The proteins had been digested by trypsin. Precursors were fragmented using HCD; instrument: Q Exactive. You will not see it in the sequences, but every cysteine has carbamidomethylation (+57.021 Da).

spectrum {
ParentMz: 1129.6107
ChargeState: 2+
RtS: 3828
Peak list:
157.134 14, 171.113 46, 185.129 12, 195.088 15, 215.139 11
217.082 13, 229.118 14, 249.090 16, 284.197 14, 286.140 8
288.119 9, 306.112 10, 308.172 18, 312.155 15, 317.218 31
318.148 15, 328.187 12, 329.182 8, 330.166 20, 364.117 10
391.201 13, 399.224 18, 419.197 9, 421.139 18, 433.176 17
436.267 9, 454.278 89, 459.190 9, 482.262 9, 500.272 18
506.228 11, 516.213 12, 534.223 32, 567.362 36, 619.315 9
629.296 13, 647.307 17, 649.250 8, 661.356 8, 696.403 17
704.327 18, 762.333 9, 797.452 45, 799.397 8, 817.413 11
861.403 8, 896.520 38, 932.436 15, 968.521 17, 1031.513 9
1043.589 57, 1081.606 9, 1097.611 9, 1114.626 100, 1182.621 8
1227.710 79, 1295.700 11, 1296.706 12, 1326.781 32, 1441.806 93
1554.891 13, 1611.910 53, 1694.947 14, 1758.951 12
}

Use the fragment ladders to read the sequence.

The precursor ion (m/z 1129.6107, charge 2+) has a neutral mass of 2257.207 Da.

y ladder (C-terminus first), start = water + proton (19.018):
y? 317.218: +298.200 = a gap, not read here
y? 454.278: +137.060 = H
y? 567.362: +113.084 = L/I
y? 696.403: +129.041 = E
y? 797.452: +101.049 = T
y? 896.520: +99.068 = V
y? 1043.589: +147.069 = F
y? 1114.626: +71.037 = A
y? 1227.710: +113.084 = L/I
y? 1326.781: +99.071 = V
y? 1441.806: +115.025 = D
y? 1554.891: +113.085 = L/I
y? 1611.910: +57.019 = G
y? 1758.951: +147.041 = M(+15.99)
The whole peptide (MH+) lies 499.26 above the last y ion, matching a gap, not read here

The b ladder begins at 1.007 (a proton) and is read from the N-terminus:
b2 171.113: +170.106 = maybe A + V, or G + L/I; order not shown
b3 284.197: +113.084 = L/I
b4 399.224: +115.027 = D
b5 500.272: +101.048 = T
b6 647.307: +147.035 = M(+15.99)
b7 704.327: +57.020 = G
b8 817.413: +113.086 = L/I
b9 932.436: +115.023 = D
b10 1031.513: +99.077 = V

So far the sequence reads (170.106 Da)LDTM(+15.99)GLDVLAFVTELH(298.200 Da), with masses in place of the unread parts. L is written for L/I.

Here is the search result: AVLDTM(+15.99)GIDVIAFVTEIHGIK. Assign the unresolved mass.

170.106 = AV (calculated 170.106)
298.200 = GIK (calculated 298.200)
Peptide mass: 2257.203 Da (calculated).

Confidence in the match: secure
What each peak is: internal IA-CO 157.134; b2+ 171.113; internal IA 185.129; internal HG 195.088; internal DT 217.082; internal LD 229.118; internal TM(+15.99) 249.090; b3+ 284.197; internal GID 286.140; internal TM(+15.99)G 306.112; internal IHG 308.172; internal LDT-H2O 312.155; y3+ 317.218; internal M(+15.99)GI 318.148; internal VLD 328.187; internal LDT 330.166; internal DTM(+15.99) 364.117; b4+ 399.224; internal TM(+15.99)GI 419.197; internal DTM(+15.99)G 421.139; internal M(+15.99)GID 433.176; y4-H2O+ 436.267; y4+ 454.278; b5-H2O+ 482.262; b5+ 500.272; y5+ 567.362; a6+ 619.315; b6-H2O+ 629.296; b6+ 647.307; y6+ 696.403; b7+ 704.327; y7+ 797.452; b8-H2O+ 799.397; b8+ 817.413; y8+ 896.520; b9+ 932.436; b10+ 1031.513; y9+ 1043.589; p-CH4SO++ 1097.611; y10+ 1114.626; y11+ 1227.710; y12+ 1326.781; y13+ 1441.806; y14+ 1554.891; y15+ 1611.910; y16-CH4SO+ 1694.947; y16+ 1758.951